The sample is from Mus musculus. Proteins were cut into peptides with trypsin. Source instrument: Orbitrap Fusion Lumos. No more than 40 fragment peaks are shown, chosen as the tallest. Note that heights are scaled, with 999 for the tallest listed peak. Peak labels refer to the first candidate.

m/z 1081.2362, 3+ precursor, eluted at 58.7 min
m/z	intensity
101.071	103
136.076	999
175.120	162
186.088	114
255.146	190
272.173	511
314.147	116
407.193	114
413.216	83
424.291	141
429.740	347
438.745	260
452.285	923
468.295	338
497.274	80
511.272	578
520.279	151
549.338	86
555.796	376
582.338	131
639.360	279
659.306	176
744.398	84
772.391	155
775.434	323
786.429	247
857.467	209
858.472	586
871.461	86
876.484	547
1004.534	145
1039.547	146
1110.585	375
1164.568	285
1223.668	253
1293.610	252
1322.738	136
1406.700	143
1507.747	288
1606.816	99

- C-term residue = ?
  Arginine, R.

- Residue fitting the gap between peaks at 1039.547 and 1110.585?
  Peak-to-peak difference 71.038; matches alanine (A), residue mass 71.037.

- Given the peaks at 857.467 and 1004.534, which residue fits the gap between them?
  A residue mass of 147.068, that of phenylalanine (F), matches the observed gap of 147.067.

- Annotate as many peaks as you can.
  175.12 y(1)+ +R | 272.17 y(2)+ +P | 468.30 y(4)+ +PV | 582.34 y(5)+ +N | 639.36 y(6)+ +G | 786.43 y(7)+ +F | 857.47 y(8)+ +A | 1004.53 y(9)+ +F | 1164.57 y(10)+ +C[Carbamidomethyl] | 1293.61 y(11)+ +E | 1406.70 y(12)+ +L | 1507.75 y(13)+ +T | 1606.82 y(14)+ +V | 452.29 b(1)+ +[TMTpro]-F | 549.34 b(2)+ +P | 775.43 b(4)+ +PE | 876.48 b(5)+ +T | 1039.55 b(6)+ +Y | 1110.59 b(7)+ +A | 1223.67 b(8)+ +L | 1322.74 b(9)+ +V | 255.15 y(2)-NH3+ | 858.47 b(5)-H2O+ | 424.29 a(1)+ | 186.09 int GQ | 314.15 int GQQ | 413.22 int VGQQ | 659.31 int PPETYA | 101.07 immonium Q | 136.08 immonium Y

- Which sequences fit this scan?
  [TMTpro]-FPPETYALVGQQVTLEC[Carbamidomethyl]FAFGNPVPR - firm

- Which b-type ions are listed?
  b1, b2, b4, b5, b6, b7, b8 and b9.